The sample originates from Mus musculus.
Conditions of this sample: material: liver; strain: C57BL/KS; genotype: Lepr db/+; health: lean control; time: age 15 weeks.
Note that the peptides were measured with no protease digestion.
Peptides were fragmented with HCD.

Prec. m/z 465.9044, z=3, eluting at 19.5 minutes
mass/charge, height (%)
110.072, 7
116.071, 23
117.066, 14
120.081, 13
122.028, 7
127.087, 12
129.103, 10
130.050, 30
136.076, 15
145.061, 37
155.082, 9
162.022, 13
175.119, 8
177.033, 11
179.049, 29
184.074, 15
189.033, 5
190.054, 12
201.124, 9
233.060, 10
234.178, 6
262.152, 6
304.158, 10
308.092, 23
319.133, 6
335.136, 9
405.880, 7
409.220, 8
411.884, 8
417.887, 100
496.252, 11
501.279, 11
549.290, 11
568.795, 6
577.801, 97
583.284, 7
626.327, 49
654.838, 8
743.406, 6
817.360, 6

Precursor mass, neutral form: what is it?
Applying (m/z − 1.00728) × 3 yields 1394.691 Da.

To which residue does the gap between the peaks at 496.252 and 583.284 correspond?
Observed difference: 87.032. Matching residue: serine (S). Residue mass: 87.032.

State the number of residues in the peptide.
The peptide has 14 residues.

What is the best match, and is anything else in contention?
1. SGPGARISSSSFSR (99%)

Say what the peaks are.
a2 117.066, imm. F 120.081, internal-GP-CO 127.087, b2 145.061, internal-GP 155.082, y1 175.119, internal-IS 201.124, y2 262.152, y3 409.220, y12 3+ 417.887, y4 496.252, y10 2+ 549.290, y11-H2O 2+ 568.795, y11 2+ 577.801, y5 583.284, y12 2+ 626.327, y13 2+ 654.838